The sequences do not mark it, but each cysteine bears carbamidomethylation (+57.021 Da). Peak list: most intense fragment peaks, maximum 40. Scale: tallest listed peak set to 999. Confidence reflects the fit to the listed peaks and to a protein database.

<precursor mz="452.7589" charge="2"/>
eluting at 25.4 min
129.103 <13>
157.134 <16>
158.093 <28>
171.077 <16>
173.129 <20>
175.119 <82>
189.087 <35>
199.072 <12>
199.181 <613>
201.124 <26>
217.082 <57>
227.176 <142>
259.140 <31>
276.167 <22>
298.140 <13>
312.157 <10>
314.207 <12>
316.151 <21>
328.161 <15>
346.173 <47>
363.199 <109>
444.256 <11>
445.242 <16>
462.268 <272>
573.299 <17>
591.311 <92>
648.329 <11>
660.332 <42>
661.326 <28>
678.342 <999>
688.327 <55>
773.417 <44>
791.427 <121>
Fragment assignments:
* 175.12 = y1 +R
* 276.17 = y2 +T
* 363.20 = y3 +S
* 462.27 = y4 +V
* 591.31 = y5 +E
* 678.34 = y6 +S
* 791.43 = y7 +L
* 227.18 = b2 +IL
* 314.21 = b3 +S
* 158.09 = y1-17
* 259.14 = y2-17
* 346.17 = y3-17
* 444.26 = y4-18
* 445.24 = y4-17
* 573.30 = y5-18
* 660.33 = y6-18
* 773.42 = y7-18
* 199.18 = a2
* 171.08 = internal ST-18
* 173.13 = internal LS-28
* 189.09 = internal ST
* 199.07 = internal SE-18
* 201.12 = internal LS
* 217.08 = internal SE
* 298.14 = internal SEV-18
* 316.15 = internal SEV
Call: ILSEVSTR - 0.80 or LLSEVSTR - 0.20
The I/L forms fit the peaks equally well.

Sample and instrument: The sample material stems from Homo sapiens. Fragmentation technique: HCD.